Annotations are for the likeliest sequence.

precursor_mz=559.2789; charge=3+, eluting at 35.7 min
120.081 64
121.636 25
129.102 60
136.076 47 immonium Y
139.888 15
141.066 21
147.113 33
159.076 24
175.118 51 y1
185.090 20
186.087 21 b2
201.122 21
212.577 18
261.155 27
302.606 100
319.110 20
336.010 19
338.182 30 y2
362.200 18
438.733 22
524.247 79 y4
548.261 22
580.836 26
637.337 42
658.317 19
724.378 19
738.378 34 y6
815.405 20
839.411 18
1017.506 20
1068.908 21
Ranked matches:
1. GQLHC[+57.0215]IGATTLGEYR (confident, 99%)
Elemental formula: C71H114N22O23S | Precursor error: +0.0 ppm | Matched intensity: 27% | Cleavages seen: 5 of 14 | Residues whose order the peaks leave open: G1-Q2, L3-T9, T10-L11, G12-E13

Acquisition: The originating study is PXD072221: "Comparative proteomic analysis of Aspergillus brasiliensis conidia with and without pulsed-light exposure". In terms of species, the sample is from Aspergillus brasiliensis CBS 101740. Experimental condition: strain: CBS 101740; material: conidia; treatment: untreated control; dose: 0 J/cm2. Digest: trypsin. The mass spectrometer used for acquisition was Q Exactive HF.